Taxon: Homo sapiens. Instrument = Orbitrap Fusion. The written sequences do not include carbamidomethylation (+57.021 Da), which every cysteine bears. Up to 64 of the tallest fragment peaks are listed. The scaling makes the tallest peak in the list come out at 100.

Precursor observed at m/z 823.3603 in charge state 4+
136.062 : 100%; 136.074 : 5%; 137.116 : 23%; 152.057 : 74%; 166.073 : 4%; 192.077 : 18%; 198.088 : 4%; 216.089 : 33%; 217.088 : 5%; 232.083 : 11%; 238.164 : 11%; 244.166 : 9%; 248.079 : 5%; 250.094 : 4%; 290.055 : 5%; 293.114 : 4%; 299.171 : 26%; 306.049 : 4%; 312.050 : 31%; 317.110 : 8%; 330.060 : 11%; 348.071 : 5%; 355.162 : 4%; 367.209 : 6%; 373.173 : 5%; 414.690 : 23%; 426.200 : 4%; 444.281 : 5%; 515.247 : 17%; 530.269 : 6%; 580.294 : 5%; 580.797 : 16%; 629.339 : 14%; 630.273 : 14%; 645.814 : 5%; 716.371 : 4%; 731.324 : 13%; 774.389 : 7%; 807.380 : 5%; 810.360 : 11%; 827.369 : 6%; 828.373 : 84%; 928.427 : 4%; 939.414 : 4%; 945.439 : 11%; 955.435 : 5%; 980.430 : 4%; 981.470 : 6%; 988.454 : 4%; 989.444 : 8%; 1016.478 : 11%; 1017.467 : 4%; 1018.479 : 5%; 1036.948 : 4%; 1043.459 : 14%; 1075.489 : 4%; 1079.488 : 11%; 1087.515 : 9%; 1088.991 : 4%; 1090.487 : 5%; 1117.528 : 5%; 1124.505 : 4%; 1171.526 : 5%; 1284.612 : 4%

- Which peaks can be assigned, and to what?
  299.171 [y3 +GGR[Label:13C(6)15N(4)]], 515.247 [y5 +TD], 630.273 [y6 +D], 731.324 [y7 +T], 828.373 [y8 +P], 414.690 [y8 2+], 1043.459 [y10 +SQ], 1171.526 [y11 +Q], 1284.612 [y12 +L], 238.164 [b2 +TK[Label:13C(6)15N(2)]], 367.209 [b3 +E], 530.269 [b4 +Y], 629.339 [b5 +V], 716.371 [b6 +S], 945.439 [b8 +ND], 1016.478 [b9 +A], 1087.515 [b10 +A], 810.360 [y8-H2O], 939.414 [y9-NH3], 989.444 [y18-H3PO4 2+], 1088.991 [y20-H3PO4 2+], 928.427 [b8-NH3], 1075.489 [b19-H3PO4 2+], 293.114 [int. EY], 317.110 [int. SND], 136.074 [immonium Y], 1017.467 [b9 M+1], 1018.479 [b9 M+2]

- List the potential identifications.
  1. TK[Label:13C(6)15N(2)]EYVSNDAAQS[Phospho]DDEEK[Label:13C(6)15N(2)]LQSQPTDTDGGR[Label:13C(6)15N(4)] (near certain)